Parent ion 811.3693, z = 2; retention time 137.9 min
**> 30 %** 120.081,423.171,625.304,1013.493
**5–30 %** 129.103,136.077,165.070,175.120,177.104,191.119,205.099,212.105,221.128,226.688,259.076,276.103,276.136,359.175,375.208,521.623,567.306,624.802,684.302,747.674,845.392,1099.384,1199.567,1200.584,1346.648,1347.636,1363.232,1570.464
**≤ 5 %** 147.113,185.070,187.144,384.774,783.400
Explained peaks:
1013.493  y8
423.171  b3
120.081  imm. F
276.103  b2
1199.567  y9
1346.648  y10
136.077  imm. Y
276.136  int. QF
359.175  b3-CH4SO
175.120  y1
259.076  b2-NH3
212.105  b2-CH4SO
Proposed sequence: M(ox)QFWPASYLC(cam)FR (probable)
PTMs: oxidation on M1 and carbamidomethylation on C10
Mass error: +1.4 ppm
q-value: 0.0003
Source protein: Myb-binding protein 1A (MYBBP1A, Q9BQG0)
Protein positions: 296-307
Stretches of unproven order: M1-Q2, P5-F11

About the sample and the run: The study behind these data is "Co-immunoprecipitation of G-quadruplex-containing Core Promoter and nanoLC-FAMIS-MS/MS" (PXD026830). The specimen is from Homo sapiens. The sample: strain: HEK293T; material: nuclear extract; extract: pull-down with biotinylated G4-containing core promoter DNA; treatment: TMPyP4; dose: 20 µM. Peptides were produced with trypsin as the protease. Acquisition: HCD on Orbitrap Exploris 480.